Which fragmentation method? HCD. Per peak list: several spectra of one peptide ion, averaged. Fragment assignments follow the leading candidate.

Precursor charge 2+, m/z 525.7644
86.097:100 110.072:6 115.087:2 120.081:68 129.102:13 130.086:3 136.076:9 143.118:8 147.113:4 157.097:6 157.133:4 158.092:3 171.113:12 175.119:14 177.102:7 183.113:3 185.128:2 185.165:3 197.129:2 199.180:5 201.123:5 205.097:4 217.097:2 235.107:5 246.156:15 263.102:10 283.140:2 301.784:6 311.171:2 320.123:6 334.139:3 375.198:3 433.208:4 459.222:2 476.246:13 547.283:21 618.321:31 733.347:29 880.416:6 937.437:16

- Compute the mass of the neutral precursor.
  That works out to 1049.514 Da: (m/z − 1.00728) × 2.

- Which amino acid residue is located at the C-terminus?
  Arginine (R).

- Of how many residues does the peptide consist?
  Residues: 10.

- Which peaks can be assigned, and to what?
  immonium L/I at 86.097, immonium F at 120.081, a2+ at 143.118, y1-NH3+ at 158.092, b2+ at 171.113, y1+ at 175.119, int GF-CO at 177.102, int GF at 205.097, int FD-CO at 235.107, y2+ at 246.156, int FD at 263.102, int GFD at 320.123, int FDA at 334.139, y3+ at 375.198, b4+ at 433.208, y4-NH3+ at 459.222, y4+ at 476.246, y5+ at 547.283, y6+ at 618.321, y7+ at 733.347, y8+ at 880.416, y9+ at 937.437

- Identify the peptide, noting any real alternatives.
  LGFDAATEAR
Estimated probability: 0.99

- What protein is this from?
  UPF0304 protein YfbU (yfbU, P0A8W8), residues 93 to 102.

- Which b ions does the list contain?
  b2 and b4.

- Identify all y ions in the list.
  y1, y2, y3, y4, y5, y6, y7, y8 and y9.